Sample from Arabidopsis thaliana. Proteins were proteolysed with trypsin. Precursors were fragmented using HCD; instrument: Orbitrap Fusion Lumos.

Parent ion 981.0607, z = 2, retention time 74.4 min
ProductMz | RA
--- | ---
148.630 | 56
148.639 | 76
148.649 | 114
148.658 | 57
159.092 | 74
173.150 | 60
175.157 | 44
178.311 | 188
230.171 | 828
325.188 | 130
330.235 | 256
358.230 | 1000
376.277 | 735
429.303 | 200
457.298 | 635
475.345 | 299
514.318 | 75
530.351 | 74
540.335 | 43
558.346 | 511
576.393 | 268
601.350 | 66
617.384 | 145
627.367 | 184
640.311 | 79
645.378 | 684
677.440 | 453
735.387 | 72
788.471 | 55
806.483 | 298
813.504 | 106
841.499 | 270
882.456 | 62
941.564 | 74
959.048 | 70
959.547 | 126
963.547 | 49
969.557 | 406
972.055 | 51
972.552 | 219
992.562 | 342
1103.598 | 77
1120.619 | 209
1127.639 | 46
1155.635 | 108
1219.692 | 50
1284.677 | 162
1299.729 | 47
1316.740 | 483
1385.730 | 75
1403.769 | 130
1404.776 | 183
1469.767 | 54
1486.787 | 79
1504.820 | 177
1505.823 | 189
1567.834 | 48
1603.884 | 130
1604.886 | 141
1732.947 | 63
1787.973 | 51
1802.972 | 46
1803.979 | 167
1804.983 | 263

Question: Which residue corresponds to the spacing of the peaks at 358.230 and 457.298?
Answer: The spacing comes out at 99.068. That corresponds to valine (V), residue mass 99.068.

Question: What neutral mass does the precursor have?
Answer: 1960.107 Da, i.e. (m/z − 1.00728) × 2.

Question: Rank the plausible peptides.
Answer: (tmt)-QVTSPVQWETTVK(tmt) (secure, 99%)

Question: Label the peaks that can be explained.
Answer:
* 376.28 = y1
* 475.35 = y2
* 576.39 = y3
* 677.44 = y4
* 806.48 = y5
* 992.56 = y6
* 1120.62 = y7
* 1219.69 = y8
* 1316.74 = y9
* 1403.77 = y10
* 1504.82 = y11
* 1603.88 = y12
* 358.23 = b1
* 457.30 = b2
* 558.35 = b3
* 645.38 = b4
* 841.50 = b6
* 969.56 = b7
* 1155.64 = b8
* 1284.68 = b9
* 1385.73 = b10
* 1486.79 = b11
* 788.47 = y5-H2O
* 1103.60 = y7-NH3
* 540.34 = b3-H2O
* 627.37 = b4-H2O
* 1567.83 = b12-H2O
* 330.24 = a1
* 429.30 = a2
* 530.35 = a3
* 617.38 = a4
* 813.50 = a6
* 941.56 = a7
* 1127.64 = a8
* 972.06 = prec-H2O²⁺
* 972.55 = prec-NH3²⁺
* 325.19 = internal PVQ
* 640.31 = internal PVQWE
* 159.09 = imm(W)
* 230.17 = cleaved tag
* 1404.78 = y10 iso1
* 1505.82 = y11 iso1
* 1604.89 = y12 iso1

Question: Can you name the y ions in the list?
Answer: y1, y2, y3, y4, y5, y6, y7, y8, y9, y10, y11 and y12.

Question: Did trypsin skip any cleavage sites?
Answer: Zero missed sites.

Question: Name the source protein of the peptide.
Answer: (thale cress) hypothetical protein (AN1_LOCUS9423, A0A5S9X2M9), residues 344 to 356 (not unique: other genes encoding it, 3).

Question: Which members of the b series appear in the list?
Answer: b1, b2, b3, b4, b6, b7, b8, b9, b10 and b11.